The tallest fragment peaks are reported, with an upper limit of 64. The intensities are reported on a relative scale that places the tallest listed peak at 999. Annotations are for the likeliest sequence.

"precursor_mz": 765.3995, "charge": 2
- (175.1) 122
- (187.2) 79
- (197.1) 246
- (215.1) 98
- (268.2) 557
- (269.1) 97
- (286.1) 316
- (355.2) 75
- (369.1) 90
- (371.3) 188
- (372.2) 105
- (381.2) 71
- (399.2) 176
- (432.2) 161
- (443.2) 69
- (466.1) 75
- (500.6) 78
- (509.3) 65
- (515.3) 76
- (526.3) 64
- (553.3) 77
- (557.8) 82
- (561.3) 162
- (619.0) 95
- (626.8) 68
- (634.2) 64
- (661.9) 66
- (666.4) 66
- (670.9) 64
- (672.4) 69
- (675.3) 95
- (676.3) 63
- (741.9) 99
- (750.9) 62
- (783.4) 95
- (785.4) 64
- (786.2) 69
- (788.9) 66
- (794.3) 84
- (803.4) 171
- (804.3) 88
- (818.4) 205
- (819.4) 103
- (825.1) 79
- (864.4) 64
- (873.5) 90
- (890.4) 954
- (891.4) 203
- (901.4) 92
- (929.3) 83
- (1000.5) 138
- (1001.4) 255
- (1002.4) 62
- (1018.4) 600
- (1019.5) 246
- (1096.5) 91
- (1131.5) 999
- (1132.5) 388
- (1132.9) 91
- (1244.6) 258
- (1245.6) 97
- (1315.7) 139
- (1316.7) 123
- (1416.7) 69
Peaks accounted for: y1 = 175.1; y3 = 432.2; y4 = 561.3; y5 = 675.3; y6 = 803.4; y7 = 890.4; y8 = 1018.4; y9 = 1131.5; y10 = 1244.6; y11 = 1315.7; y12 = 1416.7; b2 = 215.1; b3 = 286.1; b4 = 399.2; y6-H2O = 785.4; y6-NH3 = 786.2; y8-H2O = 1000.5; y8-NH3 = 1001.4; b2-H2O = 197.1; b3-H2O = 268.2; b4-H2O = 381.2; a2 = 187.2; a4 = 371.3; y6 iso1 = 804.3; y7 iso1 = 891.4; y8-NH3 iso1 = 1002.4; y8 iso1 = 1019.5; y9 iso1 = 1132.5; y10 iso1 = 1245.6; y11 iso1 = 1316.7
Sequence: ITAILQSQNEQER [0.99]
Modifications: none
Calculated monoisotopic mass: 1528.7845 Da
Mass error: -0.1 ppm
Matched intensity: 72%
Backbone bonds with an ion: 11 of 12
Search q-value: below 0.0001
Protein match: Valine--tRNA ligase (valS, Q10YZ0)
Protein positions: 781-793
Taxon: Trichodesmium erythraeum
Observed mass: 1528.784 Da
Stretches of unproven order: Q11-E12

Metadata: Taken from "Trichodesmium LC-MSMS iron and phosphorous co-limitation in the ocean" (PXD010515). The biological source of the sample is Trichodesmium erythraeum IMS101. Protease: trypsin. Data were collected on Orbitrap Fusion. MS2 resolution: low (0.5 m/z tolerance).